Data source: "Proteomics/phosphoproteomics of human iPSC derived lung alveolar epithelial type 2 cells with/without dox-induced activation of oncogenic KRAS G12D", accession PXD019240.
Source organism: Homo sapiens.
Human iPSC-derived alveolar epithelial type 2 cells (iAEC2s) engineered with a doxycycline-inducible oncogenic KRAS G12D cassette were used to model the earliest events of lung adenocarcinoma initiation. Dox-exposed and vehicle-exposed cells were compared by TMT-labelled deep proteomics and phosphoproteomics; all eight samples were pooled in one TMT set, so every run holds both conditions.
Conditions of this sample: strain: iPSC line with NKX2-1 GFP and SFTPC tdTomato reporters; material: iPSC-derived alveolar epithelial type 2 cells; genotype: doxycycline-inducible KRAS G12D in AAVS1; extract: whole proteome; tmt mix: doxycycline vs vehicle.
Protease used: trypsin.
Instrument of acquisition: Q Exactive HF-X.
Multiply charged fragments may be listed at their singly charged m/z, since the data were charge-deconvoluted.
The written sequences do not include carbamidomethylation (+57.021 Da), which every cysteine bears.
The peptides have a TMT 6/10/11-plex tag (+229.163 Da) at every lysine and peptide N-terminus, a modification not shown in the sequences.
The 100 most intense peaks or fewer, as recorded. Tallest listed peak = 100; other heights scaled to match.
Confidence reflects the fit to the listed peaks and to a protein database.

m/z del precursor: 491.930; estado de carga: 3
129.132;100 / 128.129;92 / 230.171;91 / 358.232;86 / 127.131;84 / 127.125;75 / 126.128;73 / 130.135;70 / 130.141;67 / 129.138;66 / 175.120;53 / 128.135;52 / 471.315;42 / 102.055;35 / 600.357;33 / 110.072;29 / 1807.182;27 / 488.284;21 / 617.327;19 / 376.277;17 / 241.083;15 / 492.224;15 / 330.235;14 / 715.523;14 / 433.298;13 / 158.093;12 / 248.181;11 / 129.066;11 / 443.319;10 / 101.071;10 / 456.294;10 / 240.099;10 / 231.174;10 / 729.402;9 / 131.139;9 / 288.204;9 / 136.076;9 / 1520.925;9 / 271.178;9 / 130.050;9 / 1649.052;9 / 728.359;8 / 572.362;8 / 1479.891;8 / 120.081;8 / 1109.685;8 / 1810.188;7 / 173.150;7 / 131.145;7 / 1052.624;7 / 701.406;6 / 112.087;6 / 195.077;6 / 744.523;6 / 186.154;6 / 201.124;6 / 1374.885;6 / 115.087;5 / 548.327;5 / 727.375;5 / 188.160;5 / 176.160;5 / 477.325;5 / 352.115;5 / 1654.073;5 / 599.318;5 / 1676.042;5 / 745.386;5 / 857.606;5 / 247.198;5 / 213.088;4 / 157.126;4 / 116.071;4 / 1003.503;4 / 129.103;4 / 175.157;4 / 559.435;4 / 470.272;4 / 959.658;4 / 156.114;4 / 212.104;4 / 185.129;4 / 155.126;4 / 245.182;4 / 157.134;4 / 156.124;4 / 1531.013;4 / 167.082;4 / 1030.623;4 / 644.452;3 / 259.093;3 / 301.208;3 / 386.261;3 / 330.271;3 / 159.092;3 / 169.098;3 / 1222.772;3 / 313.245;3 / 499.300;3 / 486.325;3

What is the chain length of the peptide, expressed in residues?
It has 10 residues.

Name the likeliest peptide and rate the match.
{"QLEEQEEALR": "99%"}

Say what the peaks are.
101.071 immonium Q, 102.055 immonium E, 112.087 immonium R-NH3, 126.128 reporter, 127.125 reporter, 127.131 reporter, 128.129 reporter, 128.135 reporter, 129.132 reporter, 129.138 reporter, 130.135 reporter, 130.141 reporter, 131.139 reporter, 131.145 reporter, 158.093 y(1)-NH3, 175.120 y(1), 230.171 intact tag, 231.174 intact tag+i, 271.178 y(2)-NH3, 288.204 y(2), 330.235 a(1), 358.232 b(1), 443.319 a(2), 470.272 y(4)-H2O, 471.315 b(2), 488.284 y(4), 572.362 a(3), 599.318 y(5)-H2O, 600.357 b(3), 617.327 y(5), 701.406 a(4), 727.375 y(6)-H2O, 728.359 y(6)-NH3, 729.402 b(4), 745.386 y(6)

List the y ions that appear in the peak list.
y1, y2, y4, y5 and y6.

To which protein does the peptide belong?
Death-inducer obliterator 1 (DIDO1, Q9BTC0), residues 1492 to 1501.